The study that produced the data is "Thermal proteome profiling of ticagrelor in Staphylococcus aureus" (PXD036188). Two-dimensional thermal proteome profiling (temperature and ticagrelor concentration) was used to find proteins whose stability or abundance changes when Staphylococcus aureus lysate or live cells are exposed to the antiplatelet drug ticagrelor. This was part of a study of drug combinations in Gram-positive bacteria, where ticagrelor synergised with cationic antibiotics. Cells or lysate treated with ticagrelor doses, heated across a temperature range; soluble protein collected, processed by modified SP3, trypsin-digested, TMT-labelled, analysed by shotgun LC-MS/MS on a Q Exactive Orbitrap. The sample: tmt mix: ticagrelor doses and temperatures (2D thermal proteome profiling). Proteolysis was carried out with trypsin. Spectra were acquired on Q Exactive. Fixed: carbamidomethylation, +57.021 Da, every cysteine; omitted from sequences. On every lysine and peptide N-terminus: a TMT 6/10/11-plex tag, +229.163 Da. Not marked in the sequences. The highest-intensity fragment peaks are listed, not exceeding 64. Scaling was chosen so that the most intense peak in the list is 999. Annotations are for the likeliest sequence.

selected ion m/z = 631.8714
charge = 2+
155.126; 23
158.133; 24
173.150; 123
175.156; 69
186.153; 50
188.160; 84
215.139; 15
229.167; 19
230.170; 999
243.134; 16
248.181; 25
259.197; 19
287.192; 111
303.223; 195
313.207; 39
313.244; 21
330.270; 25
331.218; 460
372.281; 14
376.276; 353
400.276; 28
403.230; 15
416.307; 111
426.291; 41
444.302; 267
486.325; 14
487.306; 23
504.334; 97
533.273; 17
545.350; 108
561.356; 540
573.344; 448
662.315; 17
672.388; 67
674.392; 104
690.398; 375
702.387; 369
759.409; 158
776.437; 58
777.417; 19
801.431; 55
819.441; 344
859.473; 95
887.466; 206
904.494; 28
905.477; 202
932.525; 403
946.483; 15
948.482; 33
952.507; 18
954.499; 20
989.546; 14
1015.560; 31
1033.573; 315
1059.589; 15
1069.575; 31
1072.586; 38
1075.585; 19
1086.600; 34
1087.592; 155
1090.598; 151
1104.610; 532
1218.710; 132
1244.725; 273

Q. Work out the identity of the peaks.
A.
mz,ion
376.276,y_1
504.334,y_2
561.356,y_3
690.398,y_4
819.441,y_5
932.525,y_6
331.218,b_1
444.302,b_2
573.344,b_3
702.387,b_4
759.409,b_5
887.466,b_6
486.325,y_2-H2O
487.306,y_2-NH3
672.388,y_4-H2O
801.431,y_5-H2O
426.291,b_2-H2O
303.223,a_1
416.307,a_2
545.350,a_3
674.392,a_4
859.473,a_6
215.139,internal LE-CO
243.134,internal LE
230.170,cleaved tag

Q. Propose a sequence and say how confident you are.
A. TLEEGQK [secure]

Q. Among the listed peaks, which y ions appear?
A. y1, y2, y3, y4, y5 and y6.

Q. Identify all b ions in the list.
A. b1, b2, b3, b4, b5 and b6.

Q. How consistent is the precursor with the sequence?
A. Referenced to the computed m/z of 631.8715, the error is -0.1 ppm.